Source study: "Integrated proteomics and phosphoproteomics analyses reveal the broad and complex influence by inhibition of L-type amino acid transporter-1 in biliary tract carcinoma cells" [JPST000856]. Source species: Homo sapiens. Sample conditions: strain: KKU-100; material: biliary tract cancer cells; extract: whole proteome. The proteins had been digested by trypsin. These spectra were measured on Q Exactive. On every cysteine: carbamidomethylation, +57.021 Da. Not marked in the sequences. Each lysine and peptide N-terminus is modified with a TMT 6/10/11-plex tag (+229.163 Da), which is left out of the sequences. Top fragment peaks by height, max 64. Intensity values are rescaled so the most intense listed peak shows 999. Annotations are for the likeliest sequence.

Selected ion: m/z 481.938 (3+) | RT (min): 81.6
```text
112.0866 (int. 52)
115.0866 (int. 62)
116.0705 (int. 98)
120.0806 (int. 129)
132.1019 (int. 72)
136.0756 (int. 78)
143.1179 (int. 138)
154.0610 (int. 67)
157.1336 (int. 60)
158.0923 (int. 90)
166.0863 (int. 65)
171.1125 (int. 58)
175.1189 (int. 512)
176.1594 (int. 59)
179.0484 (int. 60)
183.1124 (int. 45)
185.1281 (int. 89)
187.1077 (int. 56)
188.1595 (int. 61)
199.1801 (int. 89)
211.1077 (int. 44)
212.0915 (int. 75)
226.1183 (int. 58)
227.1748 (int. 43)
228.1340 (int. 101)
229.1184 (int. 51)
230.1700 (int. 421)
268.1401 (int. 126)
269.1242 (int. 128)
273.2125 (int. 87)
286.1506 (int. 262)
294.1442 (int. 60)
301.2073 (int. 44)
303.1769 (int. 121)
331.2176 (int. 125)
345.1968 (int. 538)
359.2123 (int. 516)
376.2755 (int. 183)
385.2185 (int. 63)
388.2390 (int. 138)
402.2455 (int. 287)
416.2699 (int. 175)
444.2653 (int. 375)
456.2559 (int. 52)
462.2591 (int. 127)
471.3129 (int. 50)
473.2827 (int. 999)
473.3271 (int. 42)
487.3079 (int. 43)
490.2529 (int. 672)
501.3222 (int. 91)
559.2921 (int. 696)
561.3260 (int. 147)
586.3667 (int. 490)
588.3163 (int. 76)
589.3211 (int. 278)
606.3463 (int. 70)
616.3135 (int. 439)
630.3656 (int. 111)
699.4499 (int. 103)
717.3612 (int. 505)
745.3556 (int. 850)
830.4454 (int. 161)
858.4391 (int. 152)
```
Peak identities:
imm. R-NH3: 112.0866
internal AV-CO: 143.1179
internal IA-CO: 157.1336
y1-NH3: 158.0923
internal AV: 171.1125
y1: 175.1189
internal IA: 185.1281
internal LI-CO: 199.1801
internal LI: 227.1748
internal VQ: 228.1340
cleaved tag: 230.1700
y2-NH3: 286.1506
y2: 303.1769
b1: 345.1968
y3-NH3: 385.2185
y3: 402.2455
a2: 416.2699
b2: 444.2653
y4-NH3: 456.2559
y4: 473.2827
b3: 559.2921
y5: 586.3667
a4: 588.3163
b4: 616.3135
y6: 699.4499
a5: 717.3612
b5: 745.3556
a6: 830.4454
b6: 858.4391
Shortlist:
- DVN(deam)GELIAVQR [99%]
Chemical formula: C59[13C]4H107N16[15N]O21
Matched intensity: 66%
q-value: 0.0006
Taxon: Homo sapiens
Measured neutral mass: 1442.792 Da
Residues whose order the peaks leave open: none